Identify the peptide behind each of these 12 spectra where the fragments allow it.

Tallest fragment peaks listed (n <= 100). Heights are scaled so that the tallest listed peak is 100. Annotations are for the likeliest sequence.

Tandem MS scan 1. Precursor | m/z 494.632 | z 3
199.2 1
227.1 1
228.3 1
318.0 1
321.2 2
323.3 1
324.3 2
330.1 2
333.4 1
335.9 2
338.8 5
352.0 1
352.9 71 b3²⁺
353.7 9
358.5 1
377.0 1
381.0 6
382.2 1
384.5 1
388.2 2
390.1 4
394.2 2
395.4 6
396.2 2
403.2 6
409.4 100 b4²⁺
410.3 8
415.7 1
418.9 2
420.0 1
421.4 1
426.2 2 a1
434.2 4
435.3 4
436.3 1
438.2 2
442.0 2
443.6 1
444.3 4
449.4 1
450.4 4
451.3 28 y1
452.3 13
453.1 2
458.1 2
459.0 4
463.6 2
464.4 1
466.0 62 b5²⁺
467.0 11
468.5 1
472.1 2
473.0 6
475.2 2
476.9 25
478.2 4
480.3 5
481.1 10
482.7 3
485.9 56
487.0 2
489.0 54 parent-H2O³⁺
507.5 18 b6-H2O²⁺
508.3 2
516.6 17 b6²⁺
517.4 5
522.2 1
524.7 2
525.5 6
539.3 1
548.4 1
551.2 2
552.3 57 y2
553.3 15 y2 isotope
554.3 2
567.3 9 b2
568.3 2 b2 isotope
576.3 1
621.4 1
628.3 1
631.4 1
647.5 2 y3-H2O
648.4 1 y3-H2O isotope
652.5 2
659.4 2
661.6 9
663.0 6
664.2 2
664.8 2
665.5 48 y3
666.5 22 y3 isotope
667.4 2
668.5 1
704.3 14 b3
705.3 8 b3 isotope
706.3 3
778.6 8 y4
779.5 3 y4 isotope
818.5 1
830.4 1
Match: (tmtpro)-C(mmts)LHILTK(tmtpro) 0.95
Formula: C54[13C]14H118N12[15N]4O15S2 | Cleavages seen: 5 of 6 | Protein match: Coatomer subunit gamma-2 (COPG2, Q9UBF2) | Precursor neutral mass: 1480.874 Da

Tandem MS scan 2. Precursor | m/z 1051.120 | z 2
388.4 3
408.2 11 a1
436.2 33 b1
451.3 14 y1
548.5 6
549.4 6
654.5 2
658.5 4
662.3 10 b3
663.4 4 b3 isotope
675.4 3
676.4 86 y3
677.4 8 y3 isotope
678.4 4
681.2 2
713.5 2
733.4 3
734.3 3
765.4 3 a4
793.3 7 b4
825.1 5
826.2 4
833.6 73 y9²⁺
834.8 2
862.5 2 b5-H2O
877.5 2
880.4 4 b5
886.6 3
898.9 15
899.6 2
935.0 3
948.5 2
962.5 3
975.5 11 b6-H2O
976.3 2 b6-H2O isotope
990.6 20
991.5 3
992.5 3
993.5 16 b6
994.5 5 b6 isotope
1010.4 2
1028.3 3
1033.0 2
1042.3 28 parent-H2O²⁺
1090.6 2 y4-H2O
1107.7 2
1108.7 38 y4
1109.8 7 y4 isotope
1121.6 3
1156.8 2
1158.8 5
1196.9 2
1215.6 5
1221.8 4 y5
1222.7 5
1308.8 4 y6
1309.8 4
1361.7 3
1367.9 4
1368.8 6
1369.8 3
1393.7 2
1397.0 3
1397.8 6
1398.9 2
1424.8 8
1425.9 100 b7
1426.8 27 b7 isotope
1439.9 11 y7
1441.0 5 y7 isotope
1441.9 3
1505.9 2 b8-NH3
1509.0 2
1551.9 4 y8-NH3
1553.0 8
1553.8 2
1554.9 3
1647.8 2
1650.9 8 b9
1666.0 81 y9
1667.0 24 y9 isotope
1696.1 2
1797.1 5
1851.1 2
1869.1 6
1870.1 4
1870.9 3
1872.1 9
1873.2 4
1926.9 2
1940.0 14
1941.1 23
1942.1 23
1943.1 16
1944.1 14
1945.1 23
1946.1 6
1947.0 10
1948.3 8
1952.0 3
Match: (tmtpro)-MPEMSIK(tmtpro)PQK(tmtpro) 0.99
Formula: C75[13C]21H164N16[15N]6O24S2 | Cleavages seen: 7 of 9 | Protein match: Neuroblast differentiation-associated protein AHNAK (AHNAK, Q09666) | Precursor neutral mass: 2100.225 Da

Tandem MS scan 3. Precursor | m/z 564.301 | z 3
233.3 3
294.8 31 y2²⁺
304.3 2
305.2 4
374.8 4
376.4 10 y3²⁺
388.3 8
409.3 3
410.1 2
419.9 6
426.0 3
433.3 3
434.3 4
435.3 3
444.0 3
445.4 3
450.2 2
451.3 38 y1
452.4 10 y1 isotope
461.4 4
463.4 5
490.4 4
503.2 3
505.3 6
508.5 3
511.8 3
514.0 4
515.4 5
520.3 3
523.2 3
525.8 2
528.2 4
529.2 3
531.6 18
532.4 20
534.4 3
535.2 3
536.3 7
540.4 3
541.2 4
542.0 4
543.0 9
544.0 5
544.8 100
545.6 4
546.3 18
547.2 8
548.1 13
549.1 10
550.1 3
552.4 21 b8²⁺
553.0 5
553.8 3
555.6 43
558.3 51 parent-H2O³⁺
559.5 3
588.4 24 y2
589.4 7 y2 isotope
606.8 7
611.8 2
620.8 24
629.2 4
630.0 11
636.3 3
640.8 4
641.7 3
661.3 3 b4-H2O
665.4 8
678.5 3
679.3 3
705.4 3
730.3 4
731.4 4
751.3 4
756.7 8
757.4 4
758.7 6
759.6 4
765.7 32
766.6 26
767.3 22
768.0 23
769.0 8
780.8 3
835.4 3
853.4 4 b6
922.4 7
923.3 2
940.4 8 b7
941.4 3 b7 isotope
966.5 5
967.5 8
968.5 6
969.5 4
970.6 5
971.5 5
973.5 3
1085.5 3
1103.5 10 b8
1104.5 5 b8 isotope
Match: (tmtpro)-ETGSSSSYHK(tmtpro) 0.99
Formula: C60[13C]14H117N15[15N]4O25 | Cleavages seen: 4 of 9 | Protein match: NK-tumor recognition protein (NKTR, P30414) | Precursor neutral mass: 1689.881 Da

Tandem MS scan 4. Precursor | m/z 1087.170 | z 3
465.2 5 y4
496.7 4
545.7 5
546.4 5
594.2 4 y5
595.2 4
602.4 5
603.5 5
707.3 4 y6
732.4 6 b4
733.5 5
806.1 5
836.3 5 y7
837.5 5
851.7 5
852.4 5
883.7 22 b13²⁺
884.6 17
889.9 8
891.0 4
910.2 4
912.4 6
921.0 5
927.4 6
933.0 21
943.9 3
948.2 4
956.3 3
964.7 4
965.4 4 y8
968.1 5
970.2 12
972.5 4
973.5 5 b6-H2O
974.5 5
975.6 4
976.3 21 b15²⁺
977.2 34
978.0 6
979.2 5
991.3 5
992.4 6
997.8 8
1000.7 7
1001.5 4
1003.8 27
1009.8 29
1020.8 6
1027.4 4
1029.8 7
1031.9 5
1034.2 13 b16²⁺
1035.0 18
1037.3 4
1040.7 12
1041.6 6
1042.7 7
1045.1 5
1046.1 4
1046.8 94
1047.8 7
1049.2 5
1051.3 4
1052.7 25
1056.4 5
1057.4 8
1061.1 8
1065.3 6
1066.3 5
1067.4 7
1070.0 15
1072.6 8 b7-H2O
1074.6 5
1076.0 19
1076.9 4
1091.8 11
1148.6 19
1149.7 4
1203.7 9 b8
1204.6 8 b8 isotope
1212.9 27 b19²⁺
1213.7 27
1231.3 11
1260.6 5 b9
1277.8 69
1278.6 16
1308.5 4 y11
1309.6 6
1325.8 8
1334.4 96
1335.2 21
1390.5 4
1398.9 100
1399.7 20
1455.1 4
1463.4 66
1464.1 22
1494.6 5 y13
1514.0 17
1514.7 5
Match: (tmtpro)-NIAEMQVLGGYERGEDNNEELEETES 0.99
Formula: C128[13C]7H212N34[15N]2O55S | Cleavages seen: 11 of 25 | Protein match: Roundabout homolog 1 (ROBO1, Q9Y6N7) | Precursor neutral mass: 3258.488 Da

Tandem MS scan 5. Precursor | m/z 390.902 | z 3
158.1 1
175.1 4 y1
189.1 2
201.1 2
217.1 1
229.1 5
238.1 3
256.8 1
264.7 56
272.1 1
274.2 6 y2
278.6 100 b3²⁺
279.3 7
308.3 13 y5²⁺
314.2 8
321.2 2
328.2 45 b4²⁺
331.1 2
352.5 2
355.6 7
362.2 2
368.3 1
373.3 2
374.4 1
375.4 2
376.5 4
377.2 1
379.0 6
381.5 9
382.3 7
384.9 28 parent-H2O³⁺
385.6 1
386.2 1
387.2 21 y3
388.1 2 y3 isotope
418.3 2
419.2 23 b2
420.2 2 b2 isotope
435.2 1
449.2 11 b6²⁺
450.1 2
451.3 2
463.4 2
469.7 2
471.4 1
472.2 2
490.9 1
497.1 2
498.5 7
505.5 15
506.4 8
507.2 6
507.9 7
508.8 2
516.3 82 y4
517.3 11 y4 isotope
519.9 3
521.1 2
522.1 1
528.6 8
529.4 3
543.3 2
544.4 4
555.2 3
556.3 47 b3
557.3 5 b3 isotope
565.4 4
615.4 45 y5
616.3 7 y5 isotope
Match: (tmtpro)-GGHVEIVR 0.99
Formula: C45[13C]7H88N14[15N]2O14 | Cleavages seen: 6 of 7 | Protein match: Kinase D-interacting substrate of 220 kDa (KIDINS220, Q9ULH0) | Precursor neutral mass: 1169.684 Da

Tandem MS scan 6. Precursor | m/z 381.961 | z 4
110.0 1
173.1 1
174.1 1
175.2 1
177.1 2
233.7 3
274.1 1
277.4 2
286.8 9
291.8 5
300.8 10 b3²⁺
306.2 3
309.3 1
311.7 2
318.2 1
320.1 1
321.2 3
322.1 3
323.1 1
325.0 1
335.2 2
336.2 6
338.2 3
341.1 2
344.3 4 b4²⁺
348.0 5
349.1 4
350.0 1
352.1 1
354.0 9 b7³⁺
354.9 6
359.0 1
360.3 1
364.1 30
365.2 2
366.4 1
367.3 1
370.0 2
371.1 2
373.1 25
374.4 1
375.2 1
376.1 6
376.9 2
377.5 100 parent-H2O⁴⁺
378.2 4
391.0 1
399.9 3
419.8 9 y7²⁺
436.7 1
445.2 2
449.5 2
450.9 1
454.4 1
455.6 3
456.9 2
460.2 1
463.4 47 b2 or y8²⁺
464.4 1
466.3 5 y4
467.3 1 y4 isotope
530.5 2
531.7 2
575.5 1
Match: (tmtpro)-ASHSSERPPPR 0.95
Formula: C58[13C]7H106N20[15N]2O20 | Cleavages seen: 3 of 10 | Protein match: Protein transport protein Sec16A (SEC16A, O15027) | Precursor neutral mass: 1523.815 Da

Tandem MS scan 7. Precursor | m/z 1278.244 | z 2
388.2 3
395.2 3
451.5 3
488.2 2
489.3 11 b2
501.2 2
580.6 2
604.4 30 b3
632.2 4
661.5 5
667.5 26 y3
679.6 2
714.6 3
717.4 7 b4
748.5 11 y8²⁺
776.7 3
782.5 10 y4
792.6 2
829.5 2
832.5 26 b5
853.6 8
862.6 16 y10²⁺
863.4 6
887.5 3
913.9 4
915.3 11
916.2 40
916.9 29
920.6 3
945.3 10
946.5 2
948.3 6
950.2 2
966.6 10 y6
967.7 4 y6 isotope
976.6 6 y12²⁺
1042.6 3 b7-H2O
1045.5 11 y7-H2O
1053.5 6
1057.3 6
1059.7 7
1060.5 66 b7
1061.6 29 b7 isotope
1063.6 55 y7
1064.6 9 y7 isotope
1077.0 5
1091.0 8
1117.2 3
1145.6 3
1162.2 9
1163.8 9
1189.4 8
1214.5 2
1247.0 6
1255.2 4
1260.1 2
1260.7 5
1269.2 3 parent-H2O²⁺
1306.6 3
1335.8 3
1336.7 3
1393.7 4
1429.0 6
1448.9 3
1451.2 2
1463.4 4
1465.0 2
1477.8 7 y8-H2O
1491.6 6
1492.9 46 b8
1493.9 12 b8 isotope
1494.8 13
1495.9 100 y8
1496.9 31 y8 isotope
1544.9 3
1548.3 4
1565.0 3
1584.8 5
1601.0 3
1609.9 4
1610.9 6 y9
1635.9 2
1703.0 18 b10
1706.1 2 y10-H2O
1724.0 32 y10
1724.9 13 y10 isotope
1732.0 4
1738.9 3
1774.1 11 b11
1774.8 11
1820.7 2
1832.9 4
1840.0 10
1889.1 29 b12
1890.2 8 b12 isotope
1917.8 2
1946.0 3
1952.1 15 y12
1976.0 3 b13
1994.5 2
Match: (tmtpro)-ALDIDLDK(tmtpro)PLADSEK(tmtpro) 0.99
Formula: C95[13C]21H194N20[15N]6O36 | Cleavages seen: 12 of 14 | Protein match: AP-3 complex subunit delta-1 (AP3D1, O14617) | Precursor neutral mass: 2554.473 Da

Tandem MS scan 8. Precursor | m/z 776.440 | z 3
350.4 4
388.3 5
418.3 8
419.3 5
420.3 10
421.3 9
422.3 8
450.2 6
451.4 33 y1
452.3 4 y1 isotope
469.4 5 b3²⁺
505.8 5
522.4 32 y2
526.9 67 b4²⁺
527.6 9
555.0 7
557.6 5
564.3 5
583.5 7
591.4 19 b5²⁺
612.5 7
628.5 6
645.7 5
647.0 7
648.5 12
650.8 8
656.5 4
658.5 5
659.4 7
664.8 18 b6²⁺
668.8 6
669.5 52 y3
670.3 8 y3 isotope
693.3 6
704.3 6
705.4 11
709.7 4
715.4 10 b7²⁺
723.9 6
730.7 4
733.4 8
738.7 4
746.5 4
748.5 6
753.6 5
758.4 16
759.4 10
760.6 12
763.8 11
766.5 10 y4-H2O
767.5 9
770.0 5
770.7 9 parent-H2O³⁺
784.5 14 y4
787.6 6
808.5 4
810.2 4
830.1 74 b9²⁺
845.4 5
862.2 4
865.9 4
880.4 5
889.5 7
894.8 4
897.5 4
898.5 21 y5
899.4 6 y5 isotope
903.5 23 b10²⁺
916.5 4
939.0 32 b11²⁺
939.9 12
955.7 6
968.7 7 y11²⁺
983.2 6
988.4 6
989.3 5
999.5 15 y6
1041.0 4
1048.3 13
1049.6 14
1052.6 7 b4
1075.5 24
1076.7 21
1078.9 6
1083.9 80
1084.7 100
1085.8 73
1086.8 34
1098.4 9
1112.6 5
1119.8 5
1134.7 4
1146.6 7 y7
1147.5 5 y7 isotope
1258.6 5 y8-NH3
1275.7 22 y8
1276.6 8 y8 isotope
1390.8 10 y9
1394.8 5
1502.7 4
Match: (tmtpro)-SK(tmtpro)LDEFTNDFAK(tmtpro) 0.99
Formula: C87[13C]21H170N18[15N]6O31 | Cleavages seen: 10 of 11 | Protein match: E3 ubiquitin-protein ligase RBBP6 (RBBP6, Q7Z6E9) | Precursor neutral mass: 2326.298 Da

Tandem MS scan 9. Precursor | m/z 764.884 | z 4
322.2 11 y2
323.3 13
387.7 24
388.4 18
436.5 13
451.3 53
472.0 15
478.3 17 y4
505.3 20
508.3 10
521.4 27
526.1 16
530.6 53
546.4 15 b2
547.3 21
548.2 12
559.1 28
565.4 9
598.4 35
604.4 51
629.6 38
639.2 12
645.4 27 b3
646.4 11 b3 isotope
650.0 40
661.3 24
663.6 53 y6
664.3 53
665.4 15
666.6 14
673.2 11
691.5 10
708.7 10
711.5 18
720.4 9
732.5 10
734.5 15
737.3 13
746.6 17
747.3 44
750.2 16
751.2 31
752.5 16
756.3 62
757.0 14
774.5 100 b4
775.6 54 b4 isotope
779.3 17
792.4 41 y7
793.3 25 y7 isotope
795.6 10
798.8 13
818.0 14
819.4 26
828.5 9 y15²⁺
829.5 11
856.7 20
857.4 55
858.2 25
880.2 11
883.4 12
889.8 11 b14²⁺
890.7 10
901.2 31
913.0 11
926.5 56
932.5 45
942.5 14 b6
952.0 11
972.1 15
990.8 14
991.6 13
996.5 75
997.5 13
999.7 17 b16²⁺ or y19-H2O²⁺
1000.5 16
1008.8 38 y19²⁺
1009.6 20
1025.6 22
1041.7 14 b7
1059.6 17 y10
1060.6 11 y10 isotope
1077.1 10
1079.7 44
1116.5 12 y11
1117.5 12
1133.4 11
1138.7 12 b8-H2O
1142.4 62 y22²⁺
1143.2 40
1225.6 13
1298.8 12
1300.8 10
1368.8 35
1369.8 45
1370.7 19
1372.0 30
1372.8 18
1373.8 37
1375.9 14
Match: (tmtpro)-LQVEPAVDTSGVQC(mmts)YGPGIEGQGVFR 0.99
Formula: C127[13C]7H211N33[15N]2O42S2 | Cleavages seen: 13 of 25 | Protein match: Filamin-A (FLNA, P21333) | Precursor neutral mass: 3055.507 Da

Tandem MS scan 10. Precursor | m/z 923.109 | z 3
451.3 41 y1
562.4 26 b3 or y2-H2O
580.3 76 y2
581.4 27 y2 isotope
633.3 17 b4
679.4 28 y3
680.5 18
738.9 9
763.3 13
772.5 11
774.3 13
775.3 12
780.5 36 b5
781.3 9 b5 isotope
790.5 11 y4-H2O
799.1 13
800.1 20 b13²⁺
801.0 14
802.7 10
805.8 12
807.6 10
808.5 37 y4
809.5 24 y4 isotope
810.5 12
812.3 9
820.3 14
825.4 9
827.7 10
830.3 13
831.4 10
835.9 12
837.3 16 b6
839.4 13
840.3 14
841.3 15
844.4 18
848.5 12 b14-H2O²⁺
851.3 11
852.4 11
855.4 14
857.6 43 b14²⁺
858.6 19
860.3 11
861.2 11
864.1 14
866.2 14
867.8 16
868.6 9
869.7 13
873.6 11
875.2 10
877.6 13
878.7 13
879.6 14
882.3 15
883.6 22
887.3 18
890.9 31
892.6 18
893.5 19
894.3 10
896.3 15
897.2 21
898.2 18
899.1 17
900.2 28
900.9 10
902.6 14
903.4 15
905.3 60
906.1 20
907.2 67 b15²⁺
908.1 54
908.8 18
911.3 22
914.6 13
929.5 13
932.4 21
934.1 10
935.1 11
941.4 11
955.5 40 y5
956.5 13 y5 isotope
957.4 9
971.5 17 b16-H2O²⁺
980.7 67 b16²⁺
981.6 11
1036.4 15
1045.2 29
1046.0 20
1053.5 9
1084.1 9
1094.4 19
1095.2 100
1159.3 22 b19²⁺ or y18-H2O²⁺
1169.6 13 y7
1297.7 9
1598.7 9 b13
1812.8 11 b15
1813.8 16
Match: (tmtpro)-GAEAFGDSEEDGEDVFEVEK(tmtpro) 0.99
Formula: C107[13C]14H181N23[15N]4O46 | Cleavages seen: 10 of 19 | Protein match: M-phase phosphoprotein 8 (MPHOSPH8, Q99549) | Precursor neutral mass: 2766.305 Da

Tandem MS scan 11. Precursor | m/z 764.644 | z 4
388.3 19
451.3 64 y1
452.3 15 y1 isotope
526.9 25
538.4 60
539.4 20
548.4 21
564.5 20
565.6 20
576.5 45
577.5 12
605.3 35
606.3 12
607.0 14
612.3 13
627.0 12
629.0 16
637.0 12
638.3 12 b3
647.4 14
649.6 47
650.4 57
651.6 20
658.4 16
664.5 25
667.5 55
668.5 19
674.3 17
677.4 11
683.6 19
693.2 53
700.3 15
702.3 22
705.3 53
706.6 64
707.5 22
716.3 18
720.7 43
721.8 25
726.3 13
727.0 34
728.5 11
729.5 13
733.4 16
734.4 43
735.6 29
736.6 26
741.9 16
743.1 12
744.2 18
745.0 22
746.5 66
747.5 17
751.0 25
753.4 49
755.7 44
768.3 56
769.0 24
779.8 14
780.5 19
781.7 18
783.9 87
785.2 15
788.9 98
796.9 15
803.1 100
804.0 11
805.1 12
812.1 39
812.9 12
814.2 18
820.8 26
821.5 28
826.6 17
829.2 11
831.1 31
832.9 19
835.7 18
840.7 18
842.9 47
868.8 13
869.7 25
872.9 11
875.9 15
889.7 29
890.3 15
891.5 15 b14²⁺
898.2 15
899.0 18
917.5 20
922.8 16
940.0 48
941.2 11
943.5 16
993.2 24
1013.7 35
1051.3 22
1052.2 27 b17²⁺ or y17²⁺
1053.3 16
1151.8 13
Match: (tmtpro)-C(mmts)LAAEDVVFIGPDTHAIQAMGDK(tmtpro) 0.60
Precursor neutral mass: 3054.547 Da

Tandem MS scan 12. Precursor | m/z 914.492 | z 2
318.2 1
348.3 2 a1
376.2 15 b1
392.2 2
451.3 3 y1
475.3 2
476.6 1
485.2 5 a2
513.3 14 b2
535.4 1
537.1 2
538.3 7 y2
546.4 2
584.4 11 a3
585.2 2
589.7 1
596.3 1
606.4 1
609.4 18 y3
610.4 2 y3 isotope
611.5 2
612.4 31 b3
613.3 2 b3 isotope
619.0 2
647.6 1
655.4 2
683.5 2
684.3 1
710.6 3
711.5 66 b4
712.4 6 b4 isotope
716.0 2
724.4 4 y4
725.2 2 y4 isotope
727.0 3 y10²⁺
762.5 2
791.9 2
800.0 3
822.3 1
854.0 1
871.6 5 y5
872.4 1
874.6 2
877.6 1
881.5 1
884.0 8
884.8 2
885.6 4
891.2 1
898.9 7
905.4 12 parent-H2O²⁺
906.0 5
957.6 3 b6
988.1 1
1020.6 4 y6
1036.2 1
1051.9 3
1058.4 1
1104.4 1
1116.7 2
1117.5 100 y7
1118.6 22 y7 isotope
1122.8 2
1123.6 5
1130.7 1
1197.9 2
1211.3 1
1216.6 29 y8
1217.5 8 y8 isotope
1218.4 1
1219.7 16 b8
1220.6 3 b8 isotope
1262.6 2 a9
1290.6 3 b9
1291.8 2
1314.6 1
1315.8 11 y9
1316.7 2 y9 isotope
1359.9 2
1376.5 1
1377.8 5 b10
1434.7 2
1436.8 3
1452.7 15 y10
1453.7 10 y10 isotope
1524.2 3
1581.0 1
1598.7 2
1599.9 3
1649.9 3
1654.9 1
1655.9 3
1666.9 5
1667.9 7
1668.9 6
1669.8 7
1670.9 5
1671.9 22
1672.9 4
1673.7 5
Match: (tmtpro)-AHVVPC(mmts)FDASK(tmtpro) 0.99
Formula: C69[13C]14H132N16[15N]4O21S2 | Cleavages seen: 10 of 10 | Protein match: Filamin-A (FLNA, P21333) | Precursor neutral mass: 1826.969 Da

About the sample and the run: Origin (species): Homo sapiens. The protease here was trypsin. The fragmentation method was CID, and the measurements were made on Orbitrap Fusion Lumos. Fragments were measured at unit resolution, so match them within 0.5 m/z.